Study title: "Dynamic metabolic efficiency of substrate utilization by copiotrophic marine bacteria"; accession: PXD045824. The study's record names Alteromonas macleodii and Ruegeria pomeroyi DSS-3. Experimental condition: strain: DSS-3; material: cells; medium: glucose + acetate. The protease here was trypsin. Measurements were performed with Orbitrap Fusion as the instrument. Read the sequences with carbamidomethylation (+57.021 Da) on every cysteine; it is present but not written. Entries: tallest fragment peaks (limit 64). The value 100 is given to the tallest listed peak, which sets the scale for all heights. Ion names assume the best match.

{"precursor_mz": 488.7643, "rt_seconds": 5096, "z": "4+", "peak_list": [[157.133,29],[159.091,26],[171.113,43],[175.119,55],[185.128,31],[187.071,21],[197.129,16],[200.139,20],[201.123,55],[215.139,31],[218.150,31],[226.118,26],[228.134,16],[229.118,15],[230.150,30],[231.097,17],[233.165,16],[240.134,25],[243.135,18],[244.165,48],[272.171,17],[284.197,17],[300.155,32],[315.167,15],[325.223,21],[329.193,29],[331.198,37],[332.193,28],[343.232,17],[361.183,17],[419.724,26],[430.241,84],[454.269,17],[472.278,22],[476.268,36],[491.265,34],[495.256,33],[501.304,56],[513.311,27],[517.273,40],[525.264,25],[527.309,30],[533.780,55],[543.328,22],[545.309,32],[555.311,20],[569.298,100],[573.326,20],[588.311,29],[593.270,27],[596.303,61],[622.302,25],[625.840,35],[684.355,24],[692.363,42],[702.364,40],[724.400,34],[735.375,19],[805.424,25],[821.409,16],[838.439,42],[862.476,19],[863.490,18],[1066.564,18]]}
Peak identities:
157.133  int LA-CO
185.128  int LA
187.071  int AD
200.139  y2-H2O
201.123  y2-NH3
215.139  int LE-CO
218.150  y2
228.134  int LN
229.118  int DL
230.150  b2
231.097  int ET
243.135  int LE
300.155  int LAD
315.167  y3-NH3
325.223  b3-H2O
332.193  y3
343.232  b3
419.724  y7²⁺
454.269  b4-H2O
472.278  b4
476.268  y8²⁺
495.256  y4
525.264  y9-NH3²⁺
533.780  y9²⁺
555.311  b5-H2O
569.298  y10²⁺
573.326  b5
596.303  y5
625.840  y11²⁺
684.355  b6-H2O
702.364  b6
724.400  y6
821.409  y7-NH3
838.439  y7
1066.564  y9
Proposed peptide: TKLETELADLNKTYNAK
Confidence in the match: high
PTMs: none; Chemical formula: C85H142N22O30; Calculated monoisotopic mass: 1951.0262 Da; Bonds covered: 14 of 16; From protein: Uncharacterized protein (SPO3325, Q5LN87)